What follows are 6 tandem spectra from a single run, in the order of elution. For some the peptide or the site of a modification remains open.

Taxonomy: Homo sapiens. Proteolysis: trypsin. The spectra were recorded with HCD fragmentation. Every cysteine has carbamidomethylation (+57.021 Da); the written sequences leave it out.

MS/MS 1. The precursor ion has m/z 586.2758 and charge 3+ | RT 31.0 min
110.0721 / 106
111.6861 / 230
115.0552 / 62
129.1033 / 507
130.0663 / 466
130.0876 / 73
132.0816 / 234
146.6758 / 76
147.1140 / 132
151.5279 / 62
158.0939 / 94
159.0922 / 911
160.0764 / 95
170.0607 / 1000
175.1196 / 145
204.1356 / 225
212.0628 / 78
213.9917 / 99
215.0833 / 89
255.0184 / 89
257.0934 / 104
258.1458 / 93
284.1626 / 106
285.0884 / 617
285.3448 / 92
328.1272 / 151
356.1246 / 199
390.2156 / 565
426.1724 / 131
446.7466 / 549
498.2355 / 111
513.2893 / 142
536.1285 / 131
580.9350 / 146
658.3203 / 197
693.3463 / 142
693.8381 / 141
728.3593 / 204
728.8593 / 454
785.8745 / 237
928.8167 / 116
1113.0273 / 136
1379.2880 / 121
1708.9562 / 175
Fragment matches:
- y1, 147.11
- y2, 204.14
- y3, 390.22
- y8(2+), 513.29
- y12(2+), 728.36
- y13(2+), 785.87
- y1-H2O, 129.10
- y1-NH3, 130.09
- H immonium, 110.07
- W immonium, 159.09
Top candidate: WDADEDVDRKHWGK
Confidence: fairly high, 90%

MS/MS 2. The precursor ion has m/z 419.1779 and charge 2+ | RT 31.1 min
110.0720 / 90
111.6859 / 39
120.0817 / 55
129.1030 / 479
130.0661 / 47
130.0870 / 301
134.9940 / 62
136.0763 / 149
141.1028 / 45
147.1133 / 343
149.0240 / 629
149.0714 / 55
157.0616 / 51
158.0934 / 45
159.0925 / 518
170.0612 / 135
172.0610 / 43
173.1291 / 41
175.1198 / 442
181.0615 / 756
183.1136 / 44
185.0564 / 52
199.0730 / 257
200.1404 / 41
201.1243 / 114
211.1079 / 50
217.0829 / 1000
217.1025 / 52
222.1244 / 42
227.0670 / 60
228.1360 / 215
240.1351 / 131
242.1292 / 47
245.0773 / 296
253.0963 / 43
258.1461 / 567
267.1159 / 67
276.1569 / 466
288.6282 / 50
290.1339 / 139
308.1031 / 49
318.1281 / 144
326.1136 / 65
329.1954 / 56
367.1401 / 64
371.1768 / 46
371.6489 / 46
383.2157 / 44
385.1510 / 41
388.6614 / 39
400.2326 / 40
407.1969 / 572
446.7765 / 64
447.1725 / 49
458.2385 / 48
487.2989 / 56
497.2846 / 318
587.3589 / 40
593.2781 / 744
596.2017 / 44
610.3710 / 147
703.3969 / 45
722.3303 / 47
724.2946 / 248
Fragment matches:
- y1, 147.11
- y2, 276.16
- y3, 407.20
- y4, 593.28
- b2, 245.08
- y1-H2O, 129.10
- y1-NH3, 130.09
- y2-H2O, 258.15
- y4-NH3(2+), 288.63
- b2-H2O, 227.07
- a2, 217.08
- int. WM-CO, 290.13
- int. WM, 318.13
- int. EWM, 447.17
- W immonium, 159.09
Top candidate: DEWMEK
Confidence: high, 99%

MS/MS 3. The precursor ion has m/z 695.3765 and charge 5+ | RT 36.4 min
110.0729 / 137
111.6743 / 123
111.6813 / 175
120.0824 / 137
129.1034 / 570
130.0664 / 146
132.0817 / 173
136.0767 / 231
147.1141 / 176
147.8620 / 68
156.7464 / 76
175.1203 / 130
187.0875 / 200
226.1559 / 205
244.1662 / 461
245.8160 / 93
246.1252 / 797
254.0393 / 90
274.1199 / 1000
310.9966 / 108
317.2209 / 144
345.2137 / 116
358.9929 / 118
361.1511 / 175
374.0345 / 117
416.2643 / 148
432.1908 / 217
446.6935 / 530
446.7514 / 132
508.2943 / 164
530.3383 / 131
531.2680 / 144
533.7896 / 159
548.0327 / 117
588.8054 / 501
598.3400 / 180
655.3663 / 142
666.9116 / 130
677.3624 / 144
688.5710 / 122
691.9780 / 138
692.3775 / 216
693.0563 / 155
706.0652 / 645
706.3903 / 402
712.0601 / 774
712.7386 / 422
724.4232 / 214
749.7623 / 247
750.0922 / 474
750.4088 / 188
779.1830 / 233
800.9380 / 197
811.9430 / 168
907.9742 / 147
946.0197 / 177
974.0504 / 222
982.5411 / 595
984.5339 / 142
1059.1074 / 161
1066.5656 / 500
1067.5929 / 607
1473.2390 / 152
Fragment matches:
- y1, 147.11
- y2, 244.17
- y3, 345.21
- y5, 530.34
- y7, 724.42
- y9(2+), 508.29
- y17(2+), 982.54
- y17(3+), 655.37
- y18(3+), 693.06
- y19(2+), 1067.59
- y19(3+), 712.06
- y20(3+), 749.76
- b2, 274.12
- b3, 361.15
- y1-H2O, 129.10
- y2-H2O, 226.16
- y7-H2O, 706.39
- a2, 246.13
- precursor-NH3(5+), 691.98
- H immonium, 110.07
- F immonium, 120.08
- Y immonium, 136.08
- y20(3+) iso1, 750.09
Top candidate: SWSPKDKFSYIGLSQNNLRVHYKGHGKTPK
Confidence: fairly high, 90%

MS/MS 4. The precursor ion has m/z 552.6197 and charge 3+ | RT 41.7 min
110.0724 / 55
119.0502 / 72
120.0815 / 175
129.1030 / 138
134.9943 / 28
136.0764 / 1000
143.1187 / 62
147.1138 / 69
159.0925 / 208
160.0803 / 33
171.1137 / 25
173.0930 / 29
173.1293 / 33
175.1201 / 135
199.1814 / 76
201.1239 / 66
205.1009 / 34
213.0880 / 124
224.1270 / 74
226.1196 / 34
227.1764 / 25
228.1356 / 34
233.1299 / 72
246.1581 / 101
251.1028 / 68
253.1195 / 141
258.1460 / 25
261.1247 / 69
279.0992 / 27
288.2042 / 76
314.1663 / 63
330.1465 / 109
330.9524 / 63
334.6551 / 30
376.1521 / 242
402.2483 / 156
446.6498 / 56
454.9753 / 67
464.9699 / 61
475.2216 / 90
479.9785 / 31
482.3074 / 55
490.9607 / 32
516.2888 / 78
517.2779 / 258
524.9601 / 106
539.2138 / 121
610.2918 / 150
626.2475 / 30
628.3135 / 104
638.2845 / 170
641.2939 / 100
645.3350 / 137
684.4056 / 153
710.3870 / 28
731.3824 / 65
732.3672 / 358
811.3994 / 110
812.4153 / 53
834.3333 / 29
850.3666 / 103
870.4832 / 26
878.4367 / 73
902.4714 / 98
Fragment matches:
- y1, 175.12
- y2, 288.20
- y3, 402.25
- y4, 517.28
- y5, 645.34
- y6, 732.37
- y8, 902.47
- b5, 641.29
- b7, 811.40
- y5-NH3, 628.31
- b2-H2O, 226.12
- int. IG-CO, 143.12
- int. IG, 171.11
- int. LS-CO, 173.13
- int. LS, 201.12
- int. NL, 228.14
- int. SY, 251.10
- int. GLS, 258.15
- F immonium, 120.08
- Y immonium, 136.08
Top candidate: DKFSYIGLSQN[Deamidated]NLR
Confidence: medium, 80%
Also possible: DKFSYIGLSQ[Deamidated]NNLR, very low, 15%

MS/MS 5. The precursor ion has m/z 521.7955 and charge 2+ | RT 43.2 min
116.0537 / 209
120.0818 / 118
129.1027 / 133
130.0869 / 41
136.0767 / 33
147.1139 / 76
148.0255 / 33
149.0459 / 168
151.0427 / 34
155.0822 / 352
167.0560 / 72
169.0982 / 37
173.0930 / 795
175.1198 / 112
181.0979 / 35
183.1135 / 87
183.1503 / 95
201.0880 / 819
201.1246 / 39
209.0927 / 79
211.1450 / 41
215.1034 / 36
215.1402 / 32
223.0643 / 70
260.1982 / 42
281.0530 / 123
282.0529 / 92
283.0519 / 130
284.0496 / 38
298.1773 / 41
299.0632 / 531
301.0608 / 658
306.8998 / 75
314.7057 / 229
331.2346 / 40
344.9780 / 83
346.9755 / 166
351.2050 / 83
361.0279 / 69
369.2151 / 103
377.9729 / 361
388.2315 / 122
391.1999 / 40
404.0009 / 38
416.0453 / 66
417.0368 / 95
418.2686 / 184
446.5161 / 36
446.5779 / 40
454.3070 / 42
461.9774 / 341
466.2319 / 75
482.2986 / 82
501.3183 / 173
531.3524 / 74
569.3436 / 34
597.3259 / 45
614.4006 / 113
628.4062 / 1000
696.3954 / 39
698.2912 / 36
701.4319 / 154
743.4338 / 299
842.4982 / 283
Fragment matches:
- y1, 147.11
- y2, 260.20
- y3, 331.23
- y4, 418.27
- y5, 531.35
- y6, 628.41
- y6(2+), 314.71
- y7, 743.43
- y8, 842.50
- b2, 201.09
- y1-H2O, 129.10
- y1-NH3, 130.09
- a2, 173.09
- int. PLS, 298.18
- int. PLSA, 369.22
- int. PLSAL, 482.30
Top candidate: AQ[Deamidated]VDPLSALK
Confidence: high, 99%

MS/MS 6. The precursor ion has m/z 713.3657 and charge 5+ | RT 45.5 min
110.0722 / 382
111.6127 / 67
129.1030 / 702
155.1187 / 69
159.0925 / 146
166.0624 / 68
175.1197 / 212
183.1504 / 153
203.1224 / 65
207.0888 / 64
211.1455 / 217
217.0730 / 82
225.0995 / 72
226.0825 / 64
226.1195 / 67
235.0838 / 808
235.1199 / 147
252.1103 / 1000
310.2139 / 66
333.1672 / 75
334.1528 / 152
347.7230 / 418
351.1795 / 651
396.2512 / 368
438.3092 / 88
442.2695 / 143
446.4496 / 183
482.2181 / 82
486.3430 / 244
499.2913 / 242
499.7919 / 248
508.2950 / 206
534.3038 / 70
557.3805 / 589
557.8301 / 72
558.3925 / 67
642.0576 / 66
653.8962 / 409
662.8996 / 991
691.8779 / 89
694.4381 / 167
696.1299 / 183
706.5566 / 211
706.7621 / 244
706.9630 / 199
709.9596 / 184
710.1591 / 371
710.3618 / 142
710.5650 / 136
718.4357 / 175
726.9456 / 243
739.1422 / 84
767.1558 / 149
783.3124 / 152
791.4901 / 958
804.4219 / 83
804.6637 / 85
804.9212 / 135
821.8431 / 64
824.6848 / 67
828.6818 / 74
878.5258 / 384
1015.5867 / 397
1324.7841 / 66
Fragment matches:
- y1, 175.12
- y4, 486.34
- y5, 557.38
- y6, 694.44
- y6(2+), 347.72
- y7, 791.49
- y7(2+), 396.25
- y8, 878.53
- y9, 1015.59
- y9(2+), 508.30
- y10(2+), 557.83
- y12, 1324.78
- y12(2+), 662.90
- y12(3+), 442.27
- y13(2+), 726.95
- b2, 252.11
- b3, 351.18
- b4, 482.22
- b7, 783.31
- y9-H2O(2+), 499.29
- y12-H2O(2+), 653.90
- y13-NH3(2+), 718.44
- b2-NH3, 235.08
- b3-H2O, 333.17
- b3-NH3, 334.15
- precursor-NH3(5+), 709.96
- int. PL-CO, 183.15
- int. HS-H2O, 207.09
- int. PL, 211.15
- int. HS, 225.10
- int. PH, 235.12
- int. PLV, 310.21
- int. KPLV, 438.31
- int. PLVHS, 534.30
- H immonium, 110.07
- W immonium, 159.09
- y9-H2O(2+) iso1, 499.79
- precursor-NH3(5+) iso1, 710.16
- precursor-NH3(5+) iso2, 710.36
- precursor-NH3(5+) iso3, 710.57
Top candidate: NHVMEGDWDKAENDLNELKPLVHSPHAIVVR
Confidence: fairly high, 90%